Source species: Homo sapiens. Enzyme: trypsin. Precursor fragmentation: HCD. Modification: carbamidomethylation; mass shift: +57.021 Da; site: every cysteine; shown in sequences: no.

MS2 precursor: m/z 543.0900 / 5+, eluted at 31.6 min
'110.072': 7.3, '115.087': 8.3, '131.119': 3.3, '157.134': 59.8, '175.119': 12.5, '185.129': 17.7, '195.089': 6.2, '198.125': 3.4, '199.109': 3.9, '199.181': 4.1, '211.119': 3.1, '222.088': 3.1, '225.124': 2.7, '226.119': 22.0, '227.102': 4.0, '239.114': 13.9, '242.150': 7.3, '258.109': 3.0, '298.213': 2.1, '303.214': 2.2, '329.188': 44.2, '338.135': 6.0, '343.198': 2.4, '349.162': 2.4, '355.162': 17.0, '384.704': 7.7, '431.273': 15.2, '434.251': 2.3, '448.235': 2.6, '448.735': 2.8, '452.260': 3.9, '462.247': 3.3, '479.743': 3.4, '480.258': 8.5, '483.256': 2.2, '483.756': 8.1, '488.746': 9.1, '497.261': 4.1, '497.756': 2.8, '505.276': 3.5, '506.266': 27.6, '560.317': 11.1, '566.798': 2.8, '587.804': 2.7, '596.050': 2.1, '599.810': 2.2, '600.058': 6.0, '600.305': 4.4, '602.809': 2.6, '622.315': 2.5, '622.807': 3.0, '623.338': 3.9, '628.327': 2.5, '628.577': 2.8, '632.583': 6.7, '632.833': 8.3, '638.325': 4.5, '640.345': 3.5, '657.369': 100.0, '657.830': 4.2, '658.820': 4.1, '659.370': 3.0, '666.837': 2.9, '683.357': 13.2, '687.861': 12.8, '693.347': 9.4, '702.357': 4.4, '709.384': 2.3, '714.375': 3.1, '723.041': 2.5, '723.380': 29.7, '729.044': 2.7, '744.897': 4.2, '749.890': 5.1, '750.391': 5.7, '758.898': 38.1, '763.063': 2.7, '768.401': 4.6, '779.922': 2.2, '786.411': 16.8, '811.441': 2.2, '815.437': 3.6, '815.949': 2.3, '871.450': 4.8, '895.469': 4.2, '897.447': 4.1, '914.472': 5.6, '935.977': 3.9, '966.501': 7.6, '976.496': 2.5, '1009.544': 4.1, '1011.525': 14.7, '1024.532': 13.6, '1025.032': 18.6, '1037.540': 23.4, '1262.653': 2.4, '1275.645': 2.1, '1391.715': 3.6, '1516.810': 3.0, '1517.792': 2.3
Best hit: ALLQTHPEAQRAIEAAPQEPEQKR (very high, 99%)
PTMs: none; Molecular formula: C116H191N37O38; Calculated mass: 2710.4151 Da; Protein match: FLYWCH family member 2 (FLYWCH2, Q96CP2)
Annotated peaks:
mz,ion
110.072,immonium H
157.134,a2
175.119,y1
185.129,b2
198.125,int(PQ-CO)
199.109,int(PE-CO)
211.119,int(TH-CO)
226.119,int(PQ)
227.102,int(PE)
239.114,int(TH)
242.150,int(LQ)
258.109,int(QE)
298.213,b3
303.214,y2
329.188,y5^2
343.198,int(LQT)
355.162,int(PQE)
384.704,y6-H2O^2
431.273,y3
448.735,y7-H2O^2
480.258,int(LQTH)
483.256,int(PEQK)
497.261,y8-H2O^2
497.756,y8-NH3^2
506.266,y8^2
560.317,y4
623.338,b11^2
640.345,y5-NH3
657.369,y5
683.357,y18^3
729.044,y19^3
768.401,y6-H2O
779.922,b14^2
786.411,y6
815.437,b15^2
897.447,y7-NH3
914.472,y7
1011.525,y8
1024.532,y18^2
1025.032,y18^2 isotope